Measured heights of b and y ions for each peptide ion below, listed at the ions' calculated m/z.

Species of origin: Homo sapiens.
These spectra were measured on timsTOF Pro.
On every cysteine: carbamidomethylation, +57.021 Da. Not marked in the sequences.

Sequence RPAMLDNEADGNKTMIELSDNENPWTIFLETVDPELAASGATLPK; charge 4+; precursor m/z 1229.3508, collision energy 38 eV
458.297 28 y(4)
529.334 32 y(5)
577.824 11 y(12)(2+)
586.356 84 y(6)
635.338 98 y(13)(2+)
744.425 75 y(8)
815.462 63 y(9)
928.546 78 y(10)
929.993 100 y(18)(2+)
1154.642 9 y(12)
1269.668 50 y(13)
1328.603 10 b(24)(2+)

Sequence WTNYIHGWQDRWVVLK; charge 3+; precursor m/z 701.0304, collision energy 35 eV
359.265 33 y(3)
643.854 35 y(10)(2+)
712.383 78 y(11)(2+)
768.925 100 y(12)(2+)
850.457 43 y(13)(2+)
907.478 71 y(14)(2+)
958.002 59 y(15)(2+)
977.989 5 b(15)(2+)
1043.600 23 y(8)
1286.700 32 y(10)
1423.759 6 y(11)

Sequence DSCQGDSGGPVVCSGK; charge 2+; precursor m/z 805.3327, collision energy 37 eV
291.166 98 y(3)
363.097 34 b(3)
451.197 87 y(4)
491.155 63 b(4)
548.177 60 b(5)
550.265 93 y(5)
649.334 91 y(6)
663.204 100 b(6)
746.387 93 y(7)
750.236 78 b(7)
803.408 78 y(8)
860.429 34 y(9)
864.279 67 b(9)
947.461 73 y(10)
1060.400 45 b(11)
1062.488 62 y(11)
1119.510 40 y(12)
1247.568 48 y(13)
1319.499 49 b(13)